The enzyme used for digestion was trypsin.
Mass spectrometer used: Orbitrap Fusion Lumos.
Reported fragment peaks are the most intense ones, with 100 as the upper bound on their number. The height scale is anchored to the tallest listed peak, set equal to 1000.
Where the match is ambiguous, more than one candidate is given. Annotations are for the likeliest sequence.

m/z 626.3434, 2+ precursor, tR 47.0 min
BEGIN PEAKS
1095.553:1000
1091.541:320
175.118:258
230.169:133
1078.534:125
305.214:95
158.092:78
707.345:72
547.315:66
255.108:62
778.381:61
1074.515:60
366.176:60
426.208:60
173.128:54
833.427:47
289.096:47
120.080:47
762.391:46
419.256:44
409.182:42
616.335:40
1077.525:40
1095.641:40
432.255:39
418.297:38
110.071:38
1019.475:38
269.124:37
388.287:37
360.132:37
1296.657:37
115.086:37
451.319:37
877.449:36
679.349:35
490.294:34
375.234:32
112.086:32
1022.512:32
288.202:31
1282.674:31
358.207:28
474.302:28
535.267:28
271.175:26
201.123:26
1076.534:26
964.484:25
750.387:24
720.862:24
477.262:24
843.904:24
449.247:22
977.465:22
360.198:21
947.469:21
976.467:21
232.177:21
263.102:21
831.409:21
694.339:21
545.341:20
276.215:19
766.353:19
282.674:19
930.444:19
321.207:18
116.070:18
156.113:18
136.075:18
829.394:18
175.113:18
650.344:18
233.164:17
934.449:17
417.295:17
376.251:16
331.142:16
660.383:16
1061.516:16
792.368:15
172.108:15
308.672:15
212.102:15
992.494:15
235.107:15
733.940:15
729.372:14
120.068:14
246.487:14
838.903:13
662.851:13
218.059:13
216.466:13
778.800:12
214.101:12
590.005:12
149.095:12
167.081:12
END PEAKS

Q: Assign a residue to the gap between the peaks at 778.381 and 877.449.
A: The two peaks differ by 99.068; this matches valine (V), residue mass 99.068.

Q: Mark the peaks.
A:
- immonium R-NH3, 112.09
- y1-NH3, 158.09
- y1, 175.12
- y2-NH3, 271.18
- y2, 288.20
- int(AGC[Carbamidomethyl]), 289.10
- whole tag, 305.21
- int(C[Carbamidomethyl]AV), 331.14
- y3-NH3, 358.21
- int(AGC[Carbamidomethyl]A), 360.13
- y3, 375.23
- b1, 419.26
- y4, 474.30
- b2, 490.29
- y5, 545.34
- b3, 547.32
- a4, 679.35
- b4, 707.35
- a5, 750.39
- y7, 762.39
- b5, 778.38
- y8, 833.43
- b6, 877.45
- b7, 964.48

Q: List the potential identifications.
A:
1. [TMTpro]-NAGC[Carbamidomethyl]AVSLR, probability 0.99

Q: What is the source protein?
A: Synaptojanin-2-binding protein (Synj2bp, Q9D6K5), residues 87 to 95; number of other genes with the same peptide: 3.

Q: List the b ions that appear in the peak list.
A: b1, b2, b3, b4, b5, b6 and b7.

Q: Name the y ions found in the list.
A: y1, y2, y3, y4, y5, y7 and y8.

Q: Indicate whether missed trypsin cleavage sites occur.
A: None were missed.